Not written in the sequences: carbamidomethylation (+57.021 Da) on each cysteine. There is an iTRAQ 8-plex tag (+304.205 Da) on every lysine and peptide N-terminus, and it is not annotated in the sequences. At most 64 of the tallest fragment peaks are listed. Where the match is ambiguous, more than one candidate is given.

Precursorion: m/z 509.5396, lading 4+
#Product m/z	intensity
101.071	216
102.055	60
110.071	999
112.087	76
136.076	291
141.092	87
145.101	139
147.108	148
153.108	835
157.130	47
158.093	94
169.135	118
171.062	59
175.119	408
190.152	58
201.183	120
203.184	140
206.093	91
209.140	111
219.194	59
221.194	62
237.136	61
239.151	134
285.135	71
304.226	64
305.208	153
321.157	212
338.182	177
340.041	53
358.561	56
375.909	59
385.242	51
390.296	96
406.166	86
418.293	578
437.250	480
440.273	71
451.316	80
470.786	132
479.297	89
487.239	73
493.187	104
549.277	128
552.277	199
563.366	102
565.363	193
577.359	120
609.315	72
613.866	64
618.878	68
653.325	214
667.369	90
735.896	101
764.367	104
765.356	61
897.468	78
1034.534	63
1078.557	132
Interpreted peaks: 175.119: y1 +R | 338.182: y2 +Y | 437.250: y3 +V | 552.277: y4 +D | 653.325: y5 +T | 1078.557: y9 | 667.369: y11++ +VR | 735.896: y12++ +H | 418.293: b1 +L | 565.363: b2 +F | 479.297: b5++ +HVR | 577.359: b7++ +PV | 385.242: b7+++ | 158.093: y1-NH3 | 321.157: y2-NH3 | 764.367: y6-NH3 | 609.315: y10-NH3++ | 470.786: b5-NH3++ | 618.878: b8-H2O++ | 390.296: a1 | 209.140: int. HV-CO | 237.136: int. HV | 285.135: int. FH | 101.071: immonium Q | 110.071: immonium H | 112.087: immonium R-NH3 | 136.076: immonium Y
Assignment: LFHVRPVTQTDVYR
Probability: 99%
Theoretical neutral mass: 2034.1317 Da; Explained intensity: 61%; Cleavages seen: 10 of 13; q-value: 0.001; Stretches of unproven order: V4-R5, P6-V7, T8-Q9

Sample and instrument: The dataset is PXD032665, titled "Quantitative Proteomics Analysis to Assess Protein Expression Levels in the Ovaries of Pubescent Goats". Organism of origin: Capra hircus. Sample conditions: strain: Anhui white goat; material: ovary; itraq mix: prepubertal and pubertal ovaries. For digestion, trypsin was used. For these measurements the instrument was Q Exactive HF.